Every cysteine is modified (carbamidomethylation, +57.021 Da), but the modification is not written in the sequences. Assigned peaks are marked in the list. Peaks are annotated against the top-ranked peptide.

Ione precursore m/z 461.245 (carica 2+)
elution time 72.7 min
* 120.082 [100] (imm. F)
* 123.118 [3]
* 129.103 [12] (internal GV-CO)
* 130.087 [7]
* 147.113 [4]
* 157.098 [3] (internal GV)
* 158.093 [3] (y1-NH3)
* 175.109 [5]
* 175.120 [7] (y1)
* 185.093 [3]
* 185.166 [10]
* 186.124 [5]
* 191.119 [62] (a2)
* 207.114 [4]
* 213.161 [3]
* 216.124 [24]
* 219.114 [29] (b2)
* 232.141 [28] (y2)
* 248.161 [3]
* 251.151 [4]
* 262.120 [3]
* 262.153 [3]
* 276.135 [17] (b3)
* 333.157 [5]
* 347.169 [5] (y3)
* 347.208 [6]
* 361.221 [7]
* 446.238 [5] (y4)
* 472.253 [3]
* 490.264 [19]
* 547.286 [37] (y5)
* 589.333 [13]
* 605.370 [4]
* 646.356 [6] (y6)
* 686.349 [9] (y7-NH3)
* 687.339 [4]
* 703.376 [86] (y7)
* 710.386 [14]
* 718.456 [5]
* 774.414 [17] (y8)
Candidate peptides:
* FAGVTVDGR	0.99
Cleavages seen: 8 of 8
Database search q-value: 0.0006
Measured neutral mass: 920.475 Da
Order not fixed by the main ion series: none

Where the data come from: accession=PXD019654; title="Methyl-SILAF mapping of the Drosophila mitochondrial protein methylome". The sample was obtained from Drosophila melanogaster. Proteins were proteolysed with trypsin. Fragmentation = HCD.